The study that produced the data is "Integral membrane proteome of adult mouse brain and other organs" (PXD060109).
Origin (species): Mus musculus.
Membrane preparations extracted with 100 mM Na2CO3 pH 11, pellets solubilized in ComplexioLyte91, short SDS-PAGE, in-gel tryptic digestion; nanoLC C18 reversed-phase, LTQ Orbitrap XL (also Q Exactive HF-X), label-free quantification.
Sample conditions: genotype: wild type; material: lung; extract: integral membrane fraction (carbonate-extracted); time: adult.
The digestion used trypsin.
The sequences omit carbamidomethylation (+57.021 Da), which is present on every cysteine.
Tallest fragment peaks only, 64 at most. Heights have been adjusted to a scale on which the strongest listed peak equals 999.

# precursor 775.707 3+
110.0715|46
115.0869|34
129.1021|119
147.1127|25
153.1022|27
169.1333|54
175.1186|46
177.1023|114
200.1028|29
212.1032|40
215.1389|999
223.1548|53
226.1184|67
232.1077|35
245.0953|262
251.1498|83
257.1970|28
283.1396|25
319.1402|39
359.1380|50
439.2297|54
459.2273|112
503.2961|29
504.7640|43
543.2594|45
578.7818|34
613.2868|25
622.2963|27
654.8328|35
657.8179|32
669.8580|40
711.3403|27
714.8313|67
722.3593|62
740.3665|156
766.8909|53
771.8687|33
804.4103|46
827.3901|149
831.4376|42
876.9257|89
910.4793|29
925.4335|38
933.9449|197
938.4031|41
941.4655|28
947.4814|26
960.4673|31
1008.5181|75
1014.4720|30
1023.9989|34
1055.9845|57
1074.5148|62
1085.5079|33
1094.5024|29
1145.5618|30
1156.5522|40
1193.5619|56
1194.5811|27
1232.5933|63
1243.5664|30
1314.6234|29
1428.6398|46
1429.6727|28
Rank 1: KKPSEGEEEAASAGGPQVNPM(+15.99)PV
Match confidence: 0.75
Competing matches: KKPSEGEEEAASAGGPQVNP(+15.99)MPV, probability 0.25
The fragments leave the site open.
Species: Mus musculus
Assigned peaks for the leading candidate: 129.10: b2^2; 212.10: NP internal; 215.14: y2; 226.12: PQ internal; 245.10: PM(+15.99) internal; 257.20: b2; 283.14: GPQ internal; 359.14: NPM(+15.99) internal; 439.23: PQVN internal; 459.23: y4; 543.26: b10^2; 578.78: b11^2; 613.29: b12-H2O^2; 622.30: b12^2; 657.82: b13^2; 714.83: b15^2; 827.39: b17^2; 876.93: b18^2; 925.43: b19-NH3^2; 933.94: b19^2; 1014.47: b9; 1055.98: b21^2; 1085.51: b10; 1156.55: b11; 1243.57: b12; 1314.62: b13; 1428.64: b15